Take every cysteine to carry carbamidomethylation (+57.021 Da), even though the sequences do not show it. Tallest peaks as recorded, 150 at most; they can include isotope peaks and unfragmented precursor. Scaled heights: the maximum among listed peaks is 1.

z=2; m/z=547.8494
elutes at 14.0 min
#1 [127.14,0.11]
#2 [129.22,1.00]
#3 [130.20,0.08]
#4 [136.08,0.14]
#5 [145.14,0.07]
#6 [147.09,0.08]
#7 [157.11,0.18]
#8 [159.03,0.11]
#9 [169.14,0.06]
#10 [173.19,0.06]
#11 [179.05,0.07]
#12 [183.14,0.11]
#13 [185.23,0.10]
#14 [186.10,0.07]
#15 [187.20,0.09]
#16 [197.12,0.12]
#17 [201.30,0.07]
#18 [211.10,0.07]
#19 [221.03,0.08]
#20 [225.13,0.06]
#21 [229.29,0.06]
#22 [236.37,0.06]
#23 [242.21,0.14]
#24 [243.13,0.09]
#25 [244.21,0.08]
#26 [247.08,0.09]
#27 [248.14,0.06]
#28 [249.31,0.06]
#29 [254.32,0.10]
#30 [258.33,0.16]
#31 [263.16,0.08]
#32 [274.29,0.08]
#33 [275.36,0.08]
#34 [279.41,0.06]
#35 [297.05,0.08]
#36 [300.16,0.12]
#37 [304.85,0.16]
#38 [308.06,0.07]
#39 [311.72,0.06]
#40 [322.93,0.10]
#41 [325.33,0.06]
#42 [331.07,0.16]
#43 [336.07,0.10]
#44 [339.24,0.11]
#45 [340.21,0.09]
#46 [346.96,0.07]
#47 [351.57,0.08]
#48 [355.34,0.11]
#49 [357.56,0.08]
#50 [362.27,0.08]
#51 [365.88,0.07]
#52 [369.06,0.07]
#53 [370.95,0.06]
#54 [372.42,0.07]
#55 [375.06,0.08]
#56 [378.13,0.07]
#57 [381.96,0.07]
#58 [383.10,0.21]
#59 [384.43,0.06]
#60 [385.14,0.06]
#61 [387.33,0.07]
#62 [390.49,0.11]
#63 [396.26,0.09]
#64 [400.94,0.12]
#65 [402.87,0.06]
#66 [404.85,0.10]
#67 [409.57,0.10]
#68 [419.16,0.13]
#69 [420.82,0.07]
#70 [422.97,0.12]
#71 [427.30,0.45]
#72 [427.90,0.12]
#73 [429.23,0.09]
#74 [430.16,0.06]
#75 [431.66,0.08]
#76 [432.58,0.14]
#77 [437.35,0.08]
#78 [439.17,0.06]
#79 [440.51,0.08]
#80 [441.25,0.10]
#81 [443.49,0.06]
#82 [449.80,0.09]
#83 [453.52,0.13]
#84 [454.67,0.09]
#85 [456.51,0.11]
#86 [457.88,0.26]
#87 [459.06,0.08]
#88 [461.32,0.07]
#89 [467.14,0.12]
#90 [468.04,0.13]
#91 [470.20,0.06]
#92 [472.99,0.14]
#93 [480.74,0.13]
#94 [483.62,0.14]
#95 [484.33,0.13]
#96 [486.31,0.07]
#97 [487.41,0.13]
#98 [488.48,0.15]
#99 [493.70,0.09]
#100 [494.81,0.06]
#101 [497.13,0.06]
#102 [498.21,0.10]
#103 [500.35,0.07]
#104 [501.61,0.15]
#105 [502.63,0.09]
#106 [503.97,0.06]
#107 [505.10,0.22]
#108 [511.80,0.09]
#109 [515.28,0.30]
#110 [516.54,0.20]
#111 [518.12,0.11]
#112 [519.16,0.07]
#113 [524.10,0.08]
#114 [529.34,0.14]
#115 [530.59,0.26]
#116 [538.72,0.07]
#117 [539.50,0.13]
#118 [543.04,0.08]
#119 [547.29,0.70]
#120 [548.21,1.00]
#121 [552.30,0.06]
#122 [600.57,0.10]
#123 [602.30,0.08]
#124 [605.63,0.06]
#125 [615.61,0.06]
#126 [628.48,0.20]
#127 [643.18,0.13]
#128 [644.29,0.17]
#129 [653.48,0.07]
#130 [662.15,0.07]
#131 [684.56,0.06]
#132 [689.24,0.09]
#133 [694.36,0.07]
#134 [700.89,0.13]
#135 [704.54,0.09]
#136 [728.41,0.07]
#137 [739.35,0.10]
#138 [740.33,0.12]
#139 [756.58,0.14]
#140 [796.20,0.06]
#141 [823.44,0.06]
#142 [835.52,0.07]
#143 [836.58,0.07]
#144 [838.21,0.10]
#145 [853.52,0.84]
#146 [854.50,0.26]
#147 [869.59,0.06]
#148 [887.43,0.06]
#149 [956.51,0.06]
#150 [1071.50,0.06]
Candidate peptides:
* KIPLKPSPSK, 99%
Modifications: none
Elemental formula: C51H91N13O13
Theoretical neutral mass: 1093.6859 Da
Error: -1.5 ppm
Matched intensity: 21%
Order taken from the database: K1-I2, P6-S7, P8-S9
Annotation:
147.09 y1
331.07 y3
515.28 y5
258.33 y5 2+
643.18 y6
756.58 y7
853.52 y8
427.30 y8 2+
242.21 b2
339.24 b3
129.22 y1-H2O
835.52 y8-H2O
225.13 b2-NH3
854.50 y8 isotope

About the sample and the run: Sample organism: Homo sapiens. Conditions of this sample: run type: fraction series; strain: HCCLM3; material: cultured cells; health: hepatocellular carcinoma; medium: DMEM with 10% fetal bovine serum; extract: whole-cell lysate tryptic peptides, high-pH reversed-phase fractionated; fraction: 6. Enzyme used for proteolysis: trypsin. For these measurements the instrument was Q Exactive HF and fragmentation was done by HCD. Fragment tolerance: 0.5 m/z.